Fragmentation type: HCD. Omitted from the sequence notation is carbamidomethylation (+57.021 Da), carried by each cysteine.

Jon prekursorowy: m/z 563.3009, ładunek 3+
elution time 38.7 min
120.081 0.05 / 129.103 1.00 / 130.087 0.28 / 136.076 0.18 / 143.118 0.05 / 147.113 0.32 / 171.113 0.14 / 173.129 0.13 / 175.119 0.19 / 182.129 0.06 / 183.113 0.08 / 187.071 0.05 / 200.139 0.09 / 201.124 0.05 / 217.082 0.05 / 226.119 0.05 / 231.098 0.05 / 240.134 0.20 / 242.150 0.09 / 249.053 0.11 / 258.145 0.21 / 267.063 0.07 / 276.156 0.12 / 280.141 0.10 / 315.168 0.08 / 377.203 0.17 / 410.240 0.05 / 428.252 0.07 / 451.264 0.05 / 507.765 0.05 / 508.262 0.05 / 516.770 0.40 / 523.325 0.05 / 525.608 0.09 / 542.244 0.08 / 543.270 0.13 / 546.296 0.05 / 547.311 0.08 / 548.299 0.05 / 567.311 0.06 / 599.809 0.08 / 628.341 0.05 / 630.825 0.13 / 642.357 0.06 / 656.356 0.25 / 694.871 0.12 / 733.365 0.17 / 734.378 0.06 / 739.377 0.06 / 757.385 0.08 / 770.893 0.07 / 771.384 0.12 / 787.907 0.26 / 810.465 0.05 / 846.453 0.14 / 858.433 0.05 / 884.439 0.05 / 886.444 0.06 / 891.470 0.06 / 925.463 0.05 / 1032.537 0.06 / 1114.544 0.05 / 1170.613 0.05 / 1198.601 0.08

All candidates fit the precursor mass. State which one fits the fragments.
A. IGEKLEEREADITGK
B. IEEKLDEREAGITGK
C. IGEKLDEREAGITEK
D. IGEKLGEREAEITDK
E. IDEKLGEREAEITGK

Answer C: IGEKLDEREAGITEK.

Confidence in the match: near certain
Labelled peaks:
ion	m/z
y(1)-H2O	129.103
y(1)-NH3	130.087
a(2)	143.118
y(1)	147.113
b(2)	171.113
int GE	187.071
int TE	231.098
int AGI	242.150
y(2)-H2O	258.145
y(2)	276.156
int GEK	315.168
y(3)	377.203
b(4)-H2O	410.240
b(4)	428.252
y(9)-H2O^2+	507.765
y(9)-NH3^2+	508.262
y(9)^2+	516.770
b(5)-H2O	523.325
y(14)^3+	525.608
y(5)	547.311
b(11)^2+	599.809
y(11)^2+	630.825
b(6)	656.356
y(12)^2+	694.871
b(14)^2+	771.384
y(14)^2+	787.907
y(9)	1032.537
a(11)	1170.613
b(11)	1198.601